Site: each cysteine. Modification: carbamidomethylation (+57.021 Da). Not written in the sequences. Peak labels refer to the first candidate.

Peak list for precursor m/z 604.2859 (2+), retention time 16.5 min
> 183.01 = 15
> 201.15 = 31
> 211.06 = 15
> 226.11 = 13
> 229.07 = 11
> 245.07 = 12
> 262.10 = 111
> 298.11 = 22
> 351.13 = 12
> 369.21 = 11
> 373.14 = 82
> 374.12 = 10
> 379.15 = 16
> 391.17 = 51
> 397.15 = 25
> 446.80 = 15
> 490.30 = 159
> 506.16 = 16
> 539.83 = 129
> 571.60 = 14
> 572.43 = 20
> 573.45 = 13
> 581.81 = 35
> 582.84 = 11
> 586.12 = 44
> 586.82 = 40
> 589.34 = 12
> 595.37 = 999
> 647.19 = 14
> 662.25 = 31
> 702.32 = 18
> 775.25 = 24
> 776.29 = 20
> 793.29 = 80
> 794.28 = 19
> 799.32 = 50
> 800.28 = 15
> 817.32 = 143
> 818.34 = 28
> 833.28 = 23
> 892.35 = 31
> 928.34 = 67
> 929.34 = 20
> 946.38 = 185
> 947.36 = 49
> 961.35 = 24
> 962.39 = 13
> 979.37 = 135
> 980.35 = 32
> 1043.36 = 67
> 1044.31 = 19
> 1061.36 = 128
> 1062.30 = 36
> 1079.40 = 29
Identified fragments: 201.15 [a_2], 262.10 [y_2], 298.11 [b_3-H2O], 373.14 [y_3-H2O], 391.17 [y_3], 490.30 [y_8^2], 506.16 [y_4], 539.83 [y_9^2], 595.37 [parent-H2O^2], 662.25 [y_5], 702.32 [b_6], 775.25 [y_6-H2O], 793.29 [y_6], 794.28 [y_6 isotope], 799.32 [b_7-H2O], 817.32 [b_7], 818.34 [b_7 isotope], 892.35 [y_7], 928.34 [b_8-H2O], 946.38 [b_8], 947.36 [b_8 isotope], 961.35 [y_8-H2O], 979.37 [y_8], 980.35 [y_8 isotope], 1043.36 [b_9-H2O], 1061.36 [b_9], 1062.30 [b_9 isotope]
Suggested sequence: EVSVMRDEDK
How sure: 99%
Competing matches: none
Mods: none | Matched intensity: 85% | Backbone bonds with an ion: 9 of 9 | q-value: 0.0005

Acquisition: Sample details: run type: standard; material: synthetic tryptic peptide pool. Mass spectrometer Orbitrap Fusion ETD, fragmentation CID. MS2 resolution: low (0.5 m/z tolerance). These are synthetic peptides, not a digest.